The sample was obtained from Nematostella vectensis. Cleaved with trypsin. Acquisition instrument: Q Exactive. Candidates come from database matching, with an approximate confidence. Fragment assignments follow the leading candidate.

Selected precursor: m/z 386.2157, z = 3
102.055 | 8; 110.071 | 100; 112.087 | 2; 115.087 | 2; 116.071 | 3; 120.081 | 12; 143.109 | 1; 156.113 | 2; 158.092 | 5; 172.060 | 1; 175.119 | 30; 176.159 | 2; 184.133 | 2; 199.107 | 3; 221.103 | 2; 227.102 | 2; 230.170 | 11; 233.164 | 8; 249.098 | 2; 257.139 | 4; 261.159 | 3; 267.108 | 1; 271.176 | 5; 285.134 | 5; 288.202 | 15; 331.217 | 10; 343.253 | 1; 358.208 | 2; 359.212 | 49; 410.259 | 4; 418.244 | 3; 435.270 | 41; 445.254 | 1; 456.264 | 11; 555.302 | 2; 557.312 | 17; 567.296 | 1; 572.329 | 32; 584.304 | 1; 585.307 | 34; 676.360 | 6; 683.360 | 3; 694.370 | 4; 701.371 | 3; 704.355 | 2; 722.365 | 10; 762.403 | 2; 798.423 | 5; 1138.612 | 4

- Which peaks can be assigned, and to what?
  175.119 [y1+ +R], 288.202 [y2+ +L], 435.270 [y3+ +F], 572.329 [y4+ +H], 701.371 [y5+ +E], 798.423 [y6+ +P], 359.212 [b1+ +(+229.16)-E], 456.264 [b2+ +P], 585.307 [b3+ +E], 722.365 [b4+ +H], 158.092 [y1-NH3+], 271.176 [y2-NH3+], 418.244 [y3-NH3+], 555.302 [y4-NH3+], 683.360 [y5-H2O+], 567.296 [b3-H2O+], 704.355 [b4-H2O+], 331.217 [a1+], 557.312 [a3+], 694.370 [a4+], 199.107 [internal PE-CO], 227.102 [internal PE], 233.164 [internal FL-CO], 249.098 [internal EH-H2O], 257.139 [internal HF-CO], 261.159 [internal FL], 267.108 [internal EH], 285.134 [internal HF], 102.055 [imm. E], 110.071 [imm. H], 112.087 [imm. R-NH3], 120.081 [imm. F], 230.170 [cleaved tag]

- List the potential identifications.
  * (+229.16)-EPEHFLR [high, 99%]

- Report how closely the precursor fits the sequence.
  m/z (calc) = 386.2153; error = +1.1 ppm.

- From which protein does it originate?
  Gelsolin-like domain-containing protein (NEMVEDRAFT_v1g113215, A7SCC4), residues 478 to 484.